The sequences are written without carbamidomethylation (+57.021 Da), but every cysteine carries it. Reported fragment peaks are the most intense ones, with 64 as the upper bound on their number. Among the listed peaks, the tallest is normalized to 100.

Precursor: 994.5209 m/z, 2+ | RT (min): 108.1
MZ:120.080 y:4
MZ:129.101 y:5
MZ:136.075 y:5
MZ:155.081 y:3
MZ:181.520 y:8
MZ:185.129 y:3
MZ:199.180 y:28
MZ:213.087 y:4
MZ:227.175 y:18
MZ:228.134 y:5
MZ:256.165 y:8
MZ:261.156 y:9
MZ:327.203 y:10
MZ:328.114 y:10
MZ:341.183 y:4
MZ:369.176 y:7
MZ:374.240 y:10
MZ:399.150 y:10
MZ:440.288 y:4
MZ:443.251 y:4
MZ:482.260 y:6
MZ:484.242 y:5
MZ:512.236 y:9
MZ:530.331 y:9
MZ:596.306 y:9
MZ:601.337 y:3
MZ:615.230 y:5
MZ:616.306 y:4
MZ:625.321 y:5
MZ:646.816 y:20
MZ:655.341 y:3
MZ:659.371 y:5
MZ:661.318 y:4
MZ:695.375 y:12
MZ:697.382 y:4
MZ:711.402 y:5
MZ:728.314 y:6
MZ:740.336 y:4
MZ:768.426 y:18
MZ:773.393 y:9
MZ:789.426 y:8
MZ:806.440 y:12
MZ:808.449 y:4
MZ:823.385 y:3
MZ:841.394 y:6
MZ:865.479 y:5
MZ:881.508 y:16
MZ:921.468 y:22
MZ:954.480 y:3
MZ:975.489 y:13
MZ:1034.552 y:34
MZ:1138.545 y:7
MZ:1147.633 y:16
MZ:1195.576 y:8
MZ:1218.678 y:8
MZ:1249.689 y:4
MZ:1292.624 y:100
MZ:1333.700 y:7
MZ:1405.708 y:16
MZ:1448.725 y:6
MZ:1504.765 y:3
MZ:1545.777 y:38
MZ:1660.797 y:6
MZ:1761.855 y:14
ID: IITDPDDAIIDFEGVINK (strong)
Elemental formula: C89H142N20O31
Calculated mass: 1987.0150 Da
Matched intensity: 50%
Cleavages seen: 14 of 17
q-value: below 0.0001
Protein: Signal peptidase complex subunit 3 (TGME49_300060, A0A125YZH4)
Location: 105-122
Species: Toxoplasma gondii
Order not shown by the fragments: G14-V15, N17-K18
Explained peaks:
1545.777 y14
1034.552 y9
199.180 a2
921.468 y8
227.175 b2
1147.633 y10
1761.855 y16
806.440 y7
328.114 DPD internal
374.240 y3
327.203 VIN internal
399.150 PDDA internal
773.393 y14^2+
530.331 y5
261.156 y2
512.236 PDDAI internal
1218.678 y11
1333.700 y12
841.394 b8
1660.797 y15
1448.725 y13
228.134 IN internal
659.371 y6
625.321 PDDAII internal
129.101 y1-18
120.080 F immonium
213.087 DP internal
443.251 b4
185.129 AI internal
954.480 b9
823.385 b8-18

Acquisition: Origin (species): Toxoplasma gondii ME49. The sample: strain: ME49; extract: in-gel tryptic digest. The protein sample was treated with trypsin for digestion. Instrument = Orbitrap Eclipse.